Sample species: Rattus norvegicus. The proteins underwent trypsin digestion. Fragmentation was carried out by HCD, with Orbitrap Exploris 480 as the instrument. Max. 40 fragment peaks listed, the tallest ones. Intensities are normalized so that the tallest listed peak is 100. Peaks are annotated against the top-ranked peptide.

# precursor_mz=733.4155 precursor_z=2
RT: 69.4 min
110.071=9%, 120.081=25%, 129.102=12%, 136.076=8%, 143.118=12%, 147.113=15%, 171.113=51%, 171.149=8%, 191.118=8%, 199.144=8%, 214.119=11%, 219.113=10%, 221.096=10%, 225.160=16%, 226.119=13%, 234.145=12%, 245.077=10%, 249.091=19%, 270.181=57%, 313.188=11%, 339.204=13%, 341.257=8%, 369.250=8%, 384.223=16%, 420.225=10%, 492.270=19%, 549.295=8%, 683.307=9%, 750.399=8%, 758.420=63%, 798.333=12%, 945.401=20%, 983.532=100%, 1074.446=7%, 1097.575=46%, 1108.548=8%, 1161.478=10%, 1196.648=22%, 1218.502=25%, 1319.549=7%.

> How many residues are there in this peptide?
13 residues long.

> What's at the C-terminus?
K (lysine).

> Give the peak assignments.
ion	m/z
y1-H2O	129.102
a2	143.118
y1	147.113
b2	171.113
internal-VV-CO	171.149
internal-VV	199.144
internal-VN	214.119
internal-PQ	226.119
y2	234.145
b3	270.181
internal-VVN	313.188
internal-PQL	339.204
a4	341.257
b4	369.250
internal-AVVN	384.223
y3	420.225
y8(2+)	492.270
y9(2+)	549.295
internal-PQPQLW	750.399
y6	758.420
y8	983.532
y9	1097.575
y10	1196.648

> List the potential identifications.
VAVVNPQPQLWSK
Estimated probability: 0.99
Probably mixed in: M[+15.9949]TGSEFDFEEMK, 2+, precursor 733.80. Ions: b2 249.091, y5 683.307, y6 798.333, y7 945.401, y8 1074.446, y9 1161.478, y10 1218.502, y11 1319.549